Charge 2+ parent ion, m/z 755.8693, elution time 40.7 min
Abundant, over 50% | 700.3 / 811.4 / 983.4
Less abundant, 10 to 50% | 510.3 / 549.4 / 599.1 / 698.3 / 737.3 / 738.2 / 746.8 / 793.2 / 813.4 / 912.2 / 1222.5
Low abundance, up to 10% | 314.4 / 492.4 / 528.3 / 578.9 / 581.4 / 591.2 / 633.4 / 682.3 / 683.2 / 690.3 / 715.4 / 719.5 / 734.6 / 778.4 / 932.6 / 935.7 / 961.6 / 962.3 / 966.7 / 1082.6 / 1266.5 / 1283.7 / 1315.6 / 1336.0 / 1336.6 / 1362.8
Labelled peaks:
m/z 549.4: y4
m/z 700.3: y5
m/z 813.4: y6
m/z 912.2: y7
m/z 983.4: y8
m/z 492.4: y8++
m/z 1082.6: y9
m/z 1283.7: y12
m/z 528.3: b7
m/z 599.1: b8
m/z 698.3: b9
m/z 811.4: b10
m/z 962.3: b11
m/z 1222.5: b13
m/z 1336.6: b14
m/z 682.3: y5-H2O
m/z 683.2: y5-NH3
m/z 1266.5: y12-NH3
m/z 633.4: y12-H2O++
m/z 510.3: b7-H2O
m/z 581.4: b8-H2O
m/z 746.8: prec-H2O++
Ranking:
1. GVAGGSVAVLC[Trioxidation]PYNR, probability 0.90
Modifications: trioxidation on C11
Formula: C63H103N19O22S
Theoretical neutral mass: 1509.7246 Da
Error: -0.4 ppm
From protein: Polymeric immunoglobulin receptor (PIGR, P01833)
Organism: Homo sapiens
Observed mass: 1509.724 Da
Order taken from the database: G1-A3, G4-S6, P12-Y13

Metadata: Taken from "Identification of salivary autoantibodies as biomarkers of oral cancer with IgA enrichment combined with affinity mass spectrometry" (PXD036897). Sample organism: Homo sapiens. The protease used was trypsin. The instrument in this experiment was LTQ Orbitrap XL; ions were fragmented by CID. Fragment tolerance: 0.5 m/z.